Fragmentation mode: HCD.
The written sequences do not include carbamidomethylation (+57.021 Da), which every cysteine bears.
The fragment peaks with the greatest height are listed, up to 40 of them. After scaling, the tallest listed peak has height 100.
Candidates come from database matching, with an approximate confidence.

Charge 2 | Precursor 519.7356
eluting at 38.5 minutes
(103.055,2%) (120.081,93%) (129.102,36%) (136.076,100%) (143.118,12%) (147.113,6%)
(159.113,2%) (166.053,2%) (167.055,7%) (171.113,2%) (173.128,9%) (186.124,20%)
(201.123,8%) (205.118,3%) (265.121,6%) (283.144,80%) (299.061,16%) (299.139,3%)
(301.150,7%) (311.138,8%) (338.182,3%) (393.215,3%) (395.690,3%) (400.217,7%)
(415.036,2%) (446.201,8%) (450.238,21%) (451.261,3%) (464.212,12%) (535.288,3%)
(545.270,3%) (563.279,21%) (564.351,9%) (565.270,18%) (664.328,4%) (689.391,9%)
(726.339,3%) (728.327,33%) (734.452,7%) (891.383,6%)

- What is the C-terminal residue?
  It is methionine (M).

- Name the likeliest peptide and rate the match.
  FYYDGKVM[Oxidation] (prob. 99%)

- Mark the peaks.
  120.081 [imm(F)], 136.076 [imm(Y)], 166.053 [y1], 186.124 [int GK], 201.123 [y2-CH4SO], 265.121 [y2], 283.144 [a2], 301.150 [int DGK], 311.138 [b2], 393.215 [y3], 400.217 [int DGKV], 446.201 [y7 2+], 450.238 [y4], 464.212 [int YDGK], 565.270 [y5], 664.328 [y6-CH4SO], 728.327 [y6], 891.383 [y7]

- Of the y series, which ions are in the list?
  y1, y2, y3, y4, y5, y6 and y7.